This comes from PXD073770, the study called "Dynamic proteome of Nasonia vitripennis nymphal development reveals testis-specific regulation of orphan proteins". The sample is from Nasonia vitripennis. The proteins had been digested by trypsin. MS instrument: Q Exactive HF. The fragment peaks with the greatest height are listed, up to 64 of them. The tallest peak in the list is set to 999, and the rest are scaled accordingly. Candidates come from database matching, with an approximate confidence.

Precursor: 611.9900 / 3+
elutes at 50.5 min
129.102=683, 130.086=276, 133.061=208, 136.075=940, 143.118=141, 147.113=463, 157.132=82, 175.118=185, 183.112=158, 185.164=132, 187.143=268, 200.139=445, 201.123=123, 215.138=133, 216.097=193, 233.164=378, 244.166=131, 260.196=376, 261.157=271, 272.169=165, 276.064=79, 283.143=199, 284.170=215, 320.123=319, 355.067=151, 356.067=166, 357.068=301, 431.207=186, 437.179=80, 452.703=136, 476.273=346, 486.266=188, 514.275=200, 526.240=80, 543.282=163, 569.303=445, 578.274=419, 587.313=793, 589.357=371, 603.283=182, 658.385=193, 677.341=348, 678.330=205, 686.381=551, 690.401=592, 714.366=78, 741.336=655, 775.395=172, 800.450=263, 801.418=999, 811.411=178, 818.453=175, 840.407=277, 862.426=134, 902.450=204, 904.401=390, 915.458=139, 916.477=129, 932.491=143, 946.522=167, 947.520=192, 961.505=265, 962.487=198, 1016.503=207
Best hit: RDLTTVDTNQTLSELK
Conf.: 0.99
Precursor mass error: +0.1 ppm | Explained intensity: 42% | Protein's organism: Nasonia vitripennis | Measured neutral mass: 1832.948 Da | Order not fixed by the main ion series: R1-T4, S13-E14
Labelled peaks:
801.418  b7
587.313  b5
129.102  y1-H2O
690.401  y6
686.381  b6
147.113  y1
569.303  b5-H2O
260.196  y2
589.357  y5
476.273  y4
130.086  y1-NH3
800.450  y7-H2O
1016.503  b9
902.450  b8
658.385  a6
486.266  b4
818.453  y7
932.491  y8
714.366  b13-H2O 2+
Likely interfering peptide: GDFYYFM(+15.99)HK (2+), giving y2 284.170, b3 320.123, y3 431.207, y4 578.274, y5 741.336, y6 904.401